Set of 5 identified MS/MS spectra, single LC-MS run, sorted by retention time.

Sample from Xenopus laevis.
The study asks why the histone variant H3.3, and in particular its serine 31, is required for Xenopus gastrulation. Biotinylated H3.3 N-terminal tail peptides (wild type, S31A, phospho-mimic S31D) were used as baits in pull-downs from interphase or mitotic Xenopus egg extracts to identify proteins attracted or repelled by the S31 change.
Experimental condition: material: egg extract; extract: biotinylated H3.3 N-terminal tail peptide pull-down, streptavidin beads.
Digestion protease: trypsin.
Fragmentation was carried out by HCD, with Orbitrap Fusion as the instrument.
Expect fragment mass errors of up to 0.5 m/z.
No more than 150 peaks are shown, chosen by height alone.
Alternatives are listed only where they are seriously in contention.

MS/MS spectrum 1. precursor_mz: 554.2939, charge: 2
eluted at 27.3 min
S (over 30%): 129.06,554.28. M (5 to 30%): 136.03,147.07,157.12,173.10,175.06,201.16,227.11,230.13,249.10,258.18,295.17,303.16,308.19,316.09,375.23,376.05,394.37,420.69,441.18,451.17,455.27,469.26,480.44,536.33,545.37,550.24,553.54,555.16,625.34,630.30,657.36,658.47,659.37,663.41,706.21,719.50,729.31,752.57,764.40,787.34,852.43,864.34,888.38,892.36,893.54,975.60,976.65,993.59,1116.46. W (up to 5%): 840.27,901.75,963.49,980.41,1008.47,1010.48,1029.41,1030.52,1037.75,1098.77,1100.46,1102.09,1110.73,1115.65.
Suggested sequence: QSQTIVFER, probability 99%
Calculated mass: 1106.5720 Da; Error: +1.1 ppm; Matched intensity: 20%
What each peak is: 157.12 = y1-H2O, 175.06 = y1, 316.09 = a3, 451.17 = y3, 545.37 = p-H2O^2, 550.24 = y4, 657.36 = b6, 663.41 = y5, 764.40 = y6, 787.34 = b7-NH3, 892.36 = y7

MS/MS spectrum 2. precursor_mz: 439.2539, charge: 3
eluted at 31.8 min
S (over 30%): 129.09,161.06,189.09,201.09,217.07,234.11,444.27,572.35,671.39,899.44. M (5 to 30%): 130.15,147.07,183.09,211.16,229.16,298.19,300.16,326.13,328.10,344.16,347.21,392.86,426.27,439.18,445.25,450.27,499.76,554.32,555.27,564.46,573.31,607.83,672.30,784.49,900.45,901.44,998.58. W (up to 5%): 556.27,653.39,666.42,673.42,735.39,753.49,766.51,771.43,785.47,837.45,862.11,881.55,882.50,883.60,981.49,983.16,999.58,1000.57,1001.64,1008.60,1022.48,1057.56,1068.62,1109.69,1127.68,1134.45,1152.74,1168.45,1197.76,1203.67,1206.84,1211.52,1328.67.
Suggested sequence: TSEVDLVKPLSK, probability 99%
Calculated mass: 1314.7395 Da; Error: +0.3 ppm; Matched intensity: 76%
What each peak is: 129.09 = y1-H2O, 147.07 = y1, 161.06 = a2, 189.09 = b2, 217.07 = y2-NH3, 234.11 = y2, 300.16 = b3-H2O, 347.21 = y3, 392.86 = y7^2, 426.27 = y4-H2O, 444.27 = y4, 445.25 = y4+i, 450.27 = y8^2, 499.76 = y9^2, 554.32 = y5-H2O, 555.27 = y5-NH3 or y10-H2O^2, 564.46 = y10^2, 572.35 = y5, 573.31 = y5+i, 607.83 = y11^2, 653.39 = y6-H2O, 671.39 = y6, 672.30 = y6+i, 766.51 = y7-H2O, 784.49 = y7, 785.47 = y7+i, 881.55 = y8-H2O, 899.44 = y8, 900.45 = y8+i, 998.58 = y9, 999.58 = y9+i, 1127.68 = y10

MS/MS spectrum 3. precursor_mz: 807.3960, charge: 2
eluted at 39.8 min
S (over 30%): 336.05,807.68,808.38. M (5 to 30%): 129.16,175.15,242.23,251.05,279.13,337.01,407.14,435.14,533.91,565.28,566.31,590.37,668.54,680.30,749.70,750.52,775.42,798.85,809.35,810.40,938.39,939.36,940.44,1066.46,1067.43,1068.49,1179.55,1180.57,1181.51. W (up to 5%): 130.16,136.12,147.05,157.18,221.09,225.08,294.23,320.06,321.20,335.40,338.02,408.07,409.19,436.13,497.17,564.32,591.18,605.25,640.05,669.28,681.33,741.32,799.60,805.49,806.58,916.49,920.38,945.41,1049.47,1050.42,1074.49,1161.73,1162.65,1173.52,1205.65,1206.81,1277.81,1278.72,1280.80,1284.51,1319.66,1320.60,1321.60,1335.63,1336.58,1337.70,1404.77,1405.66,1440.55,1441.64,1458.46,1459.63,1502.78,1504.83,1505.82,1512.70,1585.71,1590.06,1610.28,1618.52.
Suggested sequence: DYGVLKEEDGVAYR, probability 99%
Calculated mass: 1612.7733 Da; Error: +2.6 ppm; Matched intensity: 47%
What each peak is: 136.12 = immonium Y, 157.18 = y1-H2O, 175.15 = y1, 251.05 = a2, 279.13 = b2, 320.06 = y2-H2O, 336.05 = b3, 407.14 = a4, 409.19 = y3, 435.14 = b4, 436.13 = b4+i, 533.91 = y9^2, 565.28 = y5, 566.31 = y5+i, 590.37 = y10^2, 640.05 = y11^2, 668.54 = y12^2, 680.30 = y6, 749.70 = y13^2, 916.49 = b8-H2O, 920.38 = y8-H2O, 938.39 = y8, 939.36 = y8+i, 1049.47 = b9, 1050.42 = b9+i, 1066.46 = y9, 1067.43 = y9+i, 1162.65 = y10-NH3, 1179.55 = y10, 1180.57 = y10+i, 1205.65 = b11, 1206.81 = b11+i, 1278.72 = y11, 1335.63 = y12, 1336.58 = y12+i

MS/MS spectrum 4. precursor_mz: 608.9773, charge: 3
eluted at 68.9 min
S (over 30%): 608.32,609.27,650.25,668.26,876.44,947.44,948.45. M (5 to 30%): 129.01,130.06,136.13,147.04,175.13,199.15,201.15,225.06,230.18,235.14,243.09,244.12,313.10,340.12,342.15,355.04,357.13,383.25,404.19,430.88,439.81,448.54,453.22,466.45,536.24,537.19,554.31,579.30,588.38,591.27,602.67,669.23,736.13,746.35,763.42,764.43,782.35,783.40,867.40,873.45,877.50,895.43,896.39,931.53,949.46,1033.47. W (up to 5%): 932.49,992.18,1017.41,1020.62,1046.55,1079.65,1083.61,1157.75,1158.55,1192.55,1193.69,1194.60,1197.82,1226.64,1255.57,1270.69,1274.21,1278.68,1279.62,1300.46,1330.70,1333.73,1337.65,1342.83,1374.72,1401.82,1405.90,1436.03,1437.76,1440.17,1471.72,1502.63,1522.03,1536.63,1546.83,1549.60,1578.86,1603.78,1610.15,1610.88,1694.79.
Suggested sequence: SHDITNPLALQDLMEK, probability 99%
Calculated mass: 1823.9087 Da; Error: +0.7 ppm; Matched intensity: 52%
What each peak is: 129.01 = y1-H2O, 147.04 = y1, 225.06 = b2, 340.12 = b3, 383.25 = b7^2, 430.88 = b8-H2O^2, 439.81 = b8^2, 453.22 = b4, 466.45 = b9-H2O^2, 536.24 = b5-H2O, 554.31 = b5, 579.30 = y10^2, 650.25 = b6-H2O, 668.26 = b6, 669.23 = b6+i, 746.35 = y6-NH3, 763.42 = y6, 764.43 = y6+i, 876.44 = y7, 877.50 = y7+i, 931.53 = b9-H2O, 932.49 = b9-H2O+i, 947.44 = y8, 948.45 = y8+i

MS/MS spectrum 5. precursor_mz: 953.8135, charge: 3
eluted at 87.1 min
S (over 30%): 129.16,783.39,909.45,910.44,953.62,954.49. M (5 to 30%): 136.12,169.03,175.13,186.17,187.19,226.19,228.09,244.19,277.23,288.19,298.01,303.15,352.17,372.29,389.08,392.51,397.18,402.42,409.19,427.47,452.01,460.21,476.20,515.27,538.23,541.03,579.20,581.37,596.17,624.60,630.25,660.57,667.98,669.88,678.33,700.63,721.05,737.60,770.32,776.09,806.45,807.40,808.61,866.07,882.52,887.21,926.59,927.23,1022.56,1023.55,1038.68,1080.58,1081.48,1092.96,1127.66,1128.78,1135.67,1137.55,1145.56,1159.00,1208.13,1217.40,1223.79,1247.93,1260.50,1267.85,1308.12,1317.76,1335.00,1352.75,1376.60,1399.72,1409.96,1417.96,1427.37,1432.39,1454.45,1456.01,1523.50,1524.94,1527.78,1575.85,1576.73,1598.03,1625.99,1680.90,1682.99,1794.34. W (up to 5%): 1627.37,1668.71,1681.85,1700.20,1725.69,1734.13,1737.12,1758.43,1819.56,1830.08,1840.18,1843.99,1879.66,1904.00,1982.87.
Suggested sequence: TLHVSSASPAEVSADGSQLLCQYINLR, probability 99%
Calculated mass: 2858.4233 Da; Error: -1.6 ppm; Matched intensity: 29%
What each peak is: 136.12 = immonium Y, 175.13 = y1, 187.19 = a2, 226.19 = b4^2, 288.19 = y2, 352.17 = b3, 402.42 = y3, 476.20 = b10^2, 515.27 = y4, 538.23 = b5, 541.03 = b11^2, 660.57 = b14-H2O^2, 678.33 = y5, 783.39 = b8, 806.45 = y6, 909.45 = y7, 910.44 = y7+i, 1022.56 = y8, 1023.55 = y8+i, 1080.58 = b11, 1135.67 = y9, 1680.90 = y15, 1681.85 = y15+i